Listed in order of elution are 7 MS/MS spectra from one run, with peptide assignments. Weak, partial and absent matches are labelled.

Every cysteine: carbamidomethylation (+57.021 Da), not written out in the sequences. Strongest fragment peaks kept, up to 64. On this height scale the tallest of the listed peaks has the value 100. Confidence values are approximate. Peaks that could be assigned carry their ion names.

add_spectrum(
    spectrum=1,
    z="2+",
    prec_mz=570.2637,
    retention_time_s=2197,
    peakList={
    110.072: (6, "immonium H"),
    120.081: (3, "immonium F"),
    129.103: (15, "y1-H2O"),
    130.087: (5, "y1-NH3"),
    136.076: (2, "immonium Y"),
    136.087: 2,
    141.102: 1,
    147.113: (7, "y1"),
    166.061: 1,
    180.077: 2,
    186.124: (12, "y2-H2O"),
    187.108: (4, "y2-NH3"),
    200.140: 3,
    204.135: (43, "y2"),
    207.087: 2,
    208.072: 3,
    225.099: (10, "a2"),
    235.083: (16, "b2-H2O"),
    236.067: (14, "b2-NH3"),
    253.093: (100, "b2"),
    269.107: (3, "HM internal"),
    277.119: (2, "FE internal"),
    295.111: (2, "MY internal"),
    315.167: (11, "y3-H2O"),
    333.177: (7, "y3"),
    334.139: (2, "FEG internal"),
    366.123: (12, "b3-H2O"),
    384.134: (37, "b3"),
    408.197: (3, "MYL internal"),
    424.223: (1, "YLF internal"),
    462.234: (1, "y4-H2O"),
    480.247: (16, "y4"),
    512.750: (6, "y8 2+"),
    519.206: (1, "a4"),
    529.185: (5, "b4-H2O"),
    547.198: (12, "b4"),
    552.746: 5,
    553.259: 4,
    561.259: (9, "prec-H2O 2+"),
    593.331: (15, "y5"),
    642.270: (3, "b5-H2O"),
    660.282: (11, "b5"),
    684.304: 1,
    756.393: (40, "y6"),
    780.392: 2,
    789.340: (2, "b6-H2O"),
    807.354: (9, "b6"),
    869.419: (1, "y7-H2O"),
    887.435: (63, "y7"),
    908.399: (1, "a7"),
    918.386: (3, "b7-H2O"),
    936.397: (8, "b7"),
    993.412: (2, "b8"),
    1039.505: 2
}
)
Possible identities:
1) N[Deamidated]HMYLFEGK (confident)
Organism: Homo sapiens; Residues whose order the peaks leave open: none

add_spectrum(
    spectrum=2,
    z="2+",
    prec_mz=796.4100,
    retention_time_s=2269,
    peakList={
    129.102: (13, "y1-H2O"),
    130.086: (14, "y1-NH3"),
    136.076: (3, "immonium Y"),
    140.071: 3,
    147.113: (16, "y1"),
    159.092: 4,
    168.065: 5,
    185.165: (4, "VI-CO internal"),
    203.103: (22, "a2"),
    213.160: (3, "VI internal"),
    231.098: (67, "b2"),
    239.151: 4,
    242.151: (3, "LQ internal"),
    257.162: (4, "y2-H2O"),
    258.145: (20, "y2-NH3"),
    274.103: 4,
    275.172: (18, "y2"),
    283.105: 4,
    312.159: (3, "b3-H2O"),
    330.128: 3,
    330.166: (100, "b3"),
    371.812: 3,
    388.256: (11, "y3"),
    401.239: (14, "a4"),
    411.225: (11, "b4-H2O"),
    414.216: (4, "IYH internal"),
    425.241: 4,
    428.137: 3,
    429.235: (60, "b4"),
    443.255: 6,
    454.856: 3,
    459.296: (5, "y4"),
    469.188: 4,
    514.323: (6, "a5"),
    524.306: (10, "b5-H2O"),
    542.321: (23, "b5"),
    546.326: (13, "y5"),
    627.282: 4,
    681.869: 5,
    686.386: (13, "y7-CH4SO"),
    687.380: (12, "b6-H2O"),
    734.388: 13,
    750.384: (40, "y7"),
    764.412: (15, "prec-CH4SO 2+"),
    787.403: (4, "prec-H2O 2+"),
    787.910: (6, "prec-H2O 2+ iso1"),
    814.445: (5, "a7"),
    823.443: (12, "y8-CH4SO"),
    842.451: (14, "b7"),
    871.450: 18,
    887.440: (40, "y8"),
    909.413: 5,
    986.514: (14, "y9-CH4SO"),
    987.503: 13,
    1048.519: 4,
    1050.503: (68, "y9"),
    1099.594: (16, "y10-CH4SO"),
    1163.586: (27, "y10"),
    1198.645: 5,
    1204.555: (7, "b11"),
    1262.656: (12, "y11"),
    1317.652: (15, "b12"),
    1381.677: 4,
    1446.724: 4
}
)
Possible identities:
1) TEVVIYHGM[Oxidation]SALQK (confident)
Organism: Homo sapiens; Residues whose order the peaks leave open: T1-E2, G8-M9

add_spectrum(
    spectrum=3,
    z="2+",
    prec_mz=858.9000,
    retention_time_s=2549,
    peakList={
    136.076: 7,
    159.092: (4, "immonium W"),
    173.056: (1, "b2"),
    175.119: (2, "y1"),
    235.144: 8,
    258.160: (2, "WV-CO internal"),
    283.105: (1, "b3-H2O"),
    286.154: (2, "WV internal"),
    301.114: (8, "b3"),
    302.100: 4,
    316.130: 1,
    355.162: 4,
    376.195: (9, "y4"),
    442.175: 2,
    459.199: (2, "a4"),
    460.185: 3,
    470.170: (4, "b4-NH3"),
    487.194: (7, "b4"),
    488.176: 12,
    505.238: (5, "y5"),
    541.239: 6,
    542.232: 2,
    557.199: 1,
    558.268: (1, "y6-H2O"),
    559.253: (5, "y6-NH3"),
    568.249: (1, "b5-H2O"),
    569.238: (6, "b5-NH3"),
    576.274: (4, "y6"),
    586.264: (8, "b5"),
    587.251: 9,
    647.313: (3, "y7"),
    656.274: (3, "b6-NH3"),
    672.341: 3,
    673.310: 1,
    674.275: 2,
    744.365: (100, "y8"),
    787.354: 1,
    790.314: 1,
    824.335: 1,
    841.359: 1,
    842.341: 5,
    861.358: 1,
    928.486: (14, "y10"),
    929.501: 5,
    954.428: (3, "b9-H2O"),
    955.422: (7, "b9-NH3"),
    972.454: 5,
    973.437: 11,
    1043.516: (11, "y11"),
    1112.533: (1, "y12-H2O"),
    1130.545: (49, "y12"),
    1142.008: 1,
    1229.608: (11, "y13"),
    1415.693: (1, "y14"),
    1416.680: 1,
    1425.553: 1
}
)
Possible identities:
1) DGQWVSDALPAAEGGSR selected as M+1 (fairly confident)
Organism: Homo sapiens; Residues whose order the peaks leave open: D1-G2, A8-L9, G14-S16

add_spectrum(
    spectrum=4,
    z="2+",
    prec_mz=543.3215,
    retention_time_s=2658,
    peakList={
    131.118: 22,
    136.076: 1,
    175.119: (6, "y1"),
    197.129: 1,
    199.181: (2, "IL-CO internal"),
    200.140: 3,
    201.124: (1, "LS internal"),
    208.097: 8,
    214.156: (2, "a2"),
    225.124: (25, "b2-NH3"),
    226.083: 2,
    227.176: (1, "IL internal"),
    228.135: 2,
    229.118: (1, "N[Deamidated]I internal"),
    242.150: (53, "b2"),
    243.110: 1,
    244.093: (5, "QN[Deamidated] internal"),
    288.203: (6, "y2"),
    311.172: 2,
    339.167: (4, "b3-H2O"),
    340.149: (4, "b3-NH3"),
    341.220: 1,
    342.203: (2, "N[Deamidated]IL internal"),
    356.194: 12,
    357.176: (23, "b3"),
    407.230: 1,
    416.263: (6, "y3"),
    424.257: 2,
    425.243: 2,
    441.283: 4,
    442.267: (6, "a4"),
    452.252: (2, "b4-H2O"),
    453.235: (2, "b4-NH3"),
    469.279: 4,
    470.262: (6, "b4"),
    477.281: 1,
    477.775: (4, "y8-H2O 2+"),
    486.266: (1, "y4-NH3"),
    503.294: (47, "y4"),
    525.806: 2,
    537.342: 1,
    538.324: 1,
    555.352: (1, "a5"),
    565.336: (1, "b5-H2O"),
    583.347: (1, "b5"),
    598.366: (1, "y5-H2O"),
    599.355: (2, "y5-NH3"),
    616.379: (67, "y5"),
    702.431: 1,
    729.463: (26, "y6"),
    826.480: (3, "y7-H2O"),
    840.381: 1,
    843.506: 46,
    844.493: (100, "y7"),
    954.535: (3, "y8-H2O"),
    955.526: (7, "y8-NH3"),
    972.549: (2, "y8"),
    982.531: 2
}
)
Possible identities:
1) LQN[Deamidated]ILSQLR (confident)
Organism: Homo sapiens; Residues whose order the peaks leave open: none

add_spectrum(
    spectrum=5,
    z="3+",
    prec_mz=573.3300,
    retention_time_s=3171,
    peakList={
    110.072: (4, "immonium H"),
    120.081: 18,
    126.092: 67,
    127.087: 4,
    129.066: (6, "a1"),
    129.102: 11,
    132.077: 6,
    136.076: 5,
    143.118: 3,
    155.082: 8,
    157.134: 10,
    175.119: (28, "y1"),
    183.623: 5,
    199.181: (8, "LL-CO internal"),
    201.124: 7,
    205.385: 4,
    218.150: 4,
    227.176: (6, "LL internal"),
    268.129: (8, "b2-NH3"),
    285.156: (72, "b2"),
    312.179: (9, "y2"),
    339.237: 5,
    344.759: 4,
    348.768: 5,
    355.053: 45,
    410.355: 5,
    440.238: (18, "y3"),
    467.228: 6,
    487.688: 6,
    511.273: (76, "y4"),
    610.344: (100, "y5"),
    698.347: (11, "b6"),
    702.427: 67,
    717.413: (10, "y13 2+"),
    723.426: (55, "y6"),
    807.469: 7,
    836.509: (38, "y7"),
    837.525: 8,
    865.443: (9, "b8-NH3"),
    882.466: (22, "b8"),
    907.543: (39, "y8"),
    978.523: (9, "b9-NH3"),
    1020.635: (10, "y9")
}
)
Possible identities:
1) [Acetyl]-NKGQDLLALIVAQHR (confident)
Organism: Homo sapiens; Residues whose order the peaks leave open: N1-K2, G3-L6

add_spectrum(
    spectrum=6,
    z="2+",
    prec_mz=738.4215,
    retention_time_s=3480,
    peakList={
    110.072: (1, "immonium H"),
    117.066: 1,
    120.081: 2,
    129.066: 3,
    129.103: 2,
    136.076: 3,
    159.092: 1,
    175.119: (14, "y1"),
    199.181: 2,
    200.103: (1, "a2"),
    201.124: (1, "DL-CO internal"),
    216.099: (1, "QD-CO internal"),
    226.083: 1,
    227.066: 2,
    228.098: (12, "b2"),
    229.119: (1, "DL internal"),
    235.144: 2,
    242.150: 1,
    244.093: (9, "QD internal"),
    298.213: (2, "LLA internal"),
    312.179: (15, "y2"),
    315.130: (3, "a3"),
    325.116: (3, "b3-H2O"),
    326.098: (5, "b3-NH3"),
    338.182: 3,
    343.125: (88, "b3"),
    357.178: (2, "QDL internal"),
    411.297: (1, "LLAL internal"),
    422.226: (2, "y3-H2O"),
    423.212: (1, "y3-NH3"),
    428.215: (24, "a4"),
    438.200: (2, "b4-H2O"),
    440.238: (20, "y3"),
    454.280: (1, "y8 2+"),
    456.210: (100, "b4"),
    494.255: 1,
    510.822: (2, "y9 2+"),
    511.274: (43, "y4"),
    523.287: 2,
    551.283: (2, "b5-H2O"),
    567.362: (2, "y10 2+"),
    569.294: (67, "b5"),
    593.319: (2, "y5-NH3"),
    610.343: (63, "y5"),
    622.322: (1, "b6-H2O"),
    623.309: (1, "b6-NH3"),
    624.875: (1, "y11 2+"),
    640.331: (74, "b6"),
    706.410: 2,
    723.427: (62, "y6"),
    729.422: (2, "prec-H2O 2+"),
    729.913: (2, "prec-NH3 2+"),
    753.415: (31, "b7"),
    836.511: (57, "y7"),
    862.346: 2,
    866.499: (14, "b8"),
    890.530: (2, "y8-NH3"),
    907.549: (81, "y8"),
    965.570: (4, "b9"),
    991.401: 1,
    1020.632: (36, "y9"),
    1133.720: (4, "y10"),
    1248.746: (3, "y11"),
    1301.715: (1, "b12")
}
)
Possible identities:
1) [Acetyl]-GQDLLALIVAQHR (confident)
Organism: Homo sapiens; Residues whose order the peaks leave open: G1-Q2

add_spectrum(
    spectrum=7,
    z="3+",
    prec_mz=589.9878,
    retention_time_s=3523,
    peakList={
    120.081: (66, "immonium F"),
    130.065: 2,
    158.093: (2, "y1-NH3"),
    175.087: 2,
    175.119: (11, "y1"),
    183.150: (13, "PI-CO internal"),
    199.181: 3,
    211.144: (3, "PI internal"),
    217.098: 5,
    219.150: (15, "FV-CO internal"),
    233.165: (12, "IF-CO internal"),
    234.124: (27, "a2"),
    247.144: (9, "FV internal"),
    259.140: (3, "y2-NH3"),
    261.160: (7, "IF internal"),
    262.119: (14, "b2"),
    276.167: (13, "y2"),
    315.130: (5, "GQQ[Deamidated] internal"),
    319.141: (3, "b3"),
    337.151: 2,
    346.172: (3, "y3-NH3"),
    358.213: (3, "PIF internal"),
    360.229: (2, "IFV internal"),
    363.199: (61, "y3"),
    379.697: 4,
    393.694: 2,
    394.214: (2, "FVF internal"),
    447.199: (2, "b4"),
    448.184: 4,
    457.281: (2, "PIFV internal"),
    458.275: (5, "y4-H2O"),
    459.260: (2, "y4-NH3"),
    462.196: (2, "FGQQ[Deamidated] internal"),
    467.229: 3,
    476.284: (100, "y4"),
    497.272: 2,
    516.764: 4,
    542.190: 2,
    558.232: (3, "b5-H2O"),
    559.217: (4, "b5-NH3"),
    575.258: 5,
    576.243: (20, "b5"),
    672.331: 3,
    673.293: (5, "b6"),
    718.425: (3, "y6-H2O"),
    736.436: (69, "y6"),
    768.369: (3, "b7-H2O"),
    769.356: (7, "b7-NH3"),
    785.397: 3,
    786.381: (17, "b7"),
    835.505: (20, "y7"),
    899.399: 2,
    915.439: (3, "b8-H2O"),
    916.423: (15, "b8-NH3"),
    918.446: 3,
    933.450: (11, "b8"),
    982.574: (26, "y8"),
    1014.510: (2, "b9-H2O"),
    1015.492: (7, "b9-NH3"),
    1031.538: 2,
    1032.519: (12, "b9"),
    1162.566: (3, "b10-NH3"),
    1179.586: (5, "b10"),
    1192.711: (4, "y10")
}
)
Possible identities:
1) NFGQQ[Deamidated]PIFVFLLSTR (tentative)
2) NFGQ[Deamidated]QPIFVFLLSTR (tentative)
Same sequence; the site is what is uncertain.
Organism: Homo sapiens

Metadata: Species: Homo sapiens. The digestion used trypsin. Fragmentation | HCD.